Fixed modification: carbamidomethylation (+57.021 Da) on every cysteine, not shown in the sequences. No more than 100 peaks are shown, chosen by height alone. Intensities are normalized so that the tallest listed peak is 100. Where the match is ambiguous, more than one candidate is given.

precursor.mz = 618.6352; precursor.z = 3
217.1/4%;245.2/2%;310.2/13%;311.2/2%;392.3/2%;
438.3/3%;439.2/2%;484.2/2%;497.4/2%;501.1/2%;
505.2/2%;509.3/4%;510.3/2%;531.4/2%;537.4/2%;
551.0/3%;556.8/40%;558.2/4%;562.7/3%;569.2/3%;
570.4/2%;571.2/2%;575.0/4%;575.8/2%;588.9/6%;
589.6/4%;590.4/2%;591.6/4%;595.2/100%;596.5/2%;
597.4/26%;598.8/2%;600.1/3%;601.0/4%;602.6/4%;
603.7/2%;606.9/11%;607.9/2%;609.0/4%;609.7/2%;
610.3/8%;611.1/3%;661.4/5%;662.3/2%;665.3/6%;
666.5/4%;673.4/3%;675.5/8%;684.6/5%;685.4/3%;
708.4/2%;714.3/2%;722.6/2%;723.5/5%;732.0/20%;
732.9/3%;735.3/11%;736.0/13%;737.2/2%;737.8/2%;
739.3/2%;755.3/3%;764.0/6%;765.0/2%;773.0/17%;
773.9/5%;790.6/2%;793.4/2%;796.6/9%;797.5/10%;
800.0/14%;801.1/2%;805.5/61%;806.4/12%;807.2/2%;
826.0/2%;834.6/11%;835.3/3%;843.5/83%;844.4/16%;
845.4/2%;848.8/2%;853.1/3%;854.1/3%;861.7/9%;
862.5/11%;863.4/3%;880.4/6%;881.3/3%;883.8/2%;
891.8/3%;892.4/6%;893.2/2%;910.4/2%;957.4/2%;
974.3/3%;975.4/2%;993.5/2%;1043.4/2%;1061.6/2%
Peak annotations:
| m/z | ion |
|---|---|
| 310.2 | y2 |
| 556.8 | y14-H2O³⁺ |
| 595.2 | b11²⁺ or y15³⁺ |
| 665.3 | y5 |
| 714.3 | b7 |
| 735.3 | y12²⁺ |
| 773.0 | b14²⁺ |
| 800.0 | y13²⁺ |
| 834.6 | y14-H2O²⁺ |
| 843.5 | y14²⁺ |
| 862.5 | y7-H2O |
| 880.4 | y7 |
| 881.3 | y7 iso1 |
| 974.3 | b9 |
| 975.4 | b9 iso1 |
| 993.5 | y8 |
Top hit: APSETNNFLSKPEEYK
Confidence: 0.99
Close rivals: none found
Modifications: none
Molecular formula: C82H124N20O29
Mass error: -0.3 ppm
Matched intensity: 44%
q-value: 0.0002
Taxon: Ceratopteris richardii
Measured neutral mass: 1852.884 Da

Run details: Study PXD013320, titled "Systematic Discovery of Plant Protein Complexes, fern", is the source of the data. The sample comes from Ceratopteris richardii. The proteins had been digested by trypsin. What were the spectra measured on? Orbitrap Fusion. MS2 resolution: low (0.5 m/z tolerance).